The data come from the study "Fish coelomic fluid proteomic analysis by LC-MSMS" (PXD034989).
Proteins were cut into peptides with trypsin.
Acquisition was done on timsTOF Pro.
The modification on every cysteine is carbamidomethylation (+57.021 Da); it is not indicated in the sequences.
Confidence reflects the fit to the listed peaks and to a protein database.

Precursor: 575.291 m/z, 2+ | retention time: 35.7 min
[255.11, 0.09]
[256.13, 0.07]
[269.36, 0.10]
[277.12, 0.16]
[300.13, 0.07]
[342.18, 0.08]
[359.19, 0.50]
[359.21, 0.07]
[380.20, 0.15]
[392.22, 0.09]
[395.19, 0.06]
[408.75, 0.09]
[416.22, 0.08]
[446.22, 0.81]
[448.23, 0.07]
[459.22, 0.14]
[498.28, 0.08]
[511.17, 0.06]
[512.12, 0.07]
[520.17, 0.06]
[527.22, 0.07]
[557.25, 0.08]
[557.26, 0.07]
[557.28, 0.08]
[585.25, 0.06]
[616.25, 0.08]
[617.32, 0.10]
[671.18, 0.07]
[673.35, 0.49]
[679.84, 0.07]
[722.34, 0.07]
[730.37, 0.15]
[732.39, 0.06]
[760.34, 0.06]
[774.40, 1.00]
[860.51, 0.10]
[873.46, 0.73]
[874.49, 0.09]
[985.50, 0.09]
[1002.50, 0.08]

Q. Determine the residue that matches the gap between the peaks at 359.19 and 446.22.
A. The peaks are 87.03 apart, matching serine (S) with residue mass 87.03.

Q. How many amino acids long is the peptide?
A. 10 residues long.

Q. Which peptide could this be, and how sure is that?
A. FEVTVQSPDK [high, 99%]

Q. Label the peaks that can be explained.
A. 359.19 = y(3); 446.22 = y(4); 673.35 = y(6); 774.40 = y(7); 873.46 = y(8); 1002.50 = y(9); 277.12 = b(2); 557.25 = y(5)-NH3; 459.22 = b(4)-H2O; 416.22 = int(TVQS)

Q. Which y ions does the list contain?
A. y3, y4, y6, y7, y8 and y9.

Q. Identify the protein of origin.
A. Alpha-2-macroglobulin-like isoform X1 (LOC113058412, A0A6P6LBY7, Carassius auratus), residues 226 to 235; it is shared, with other genes numbering 15.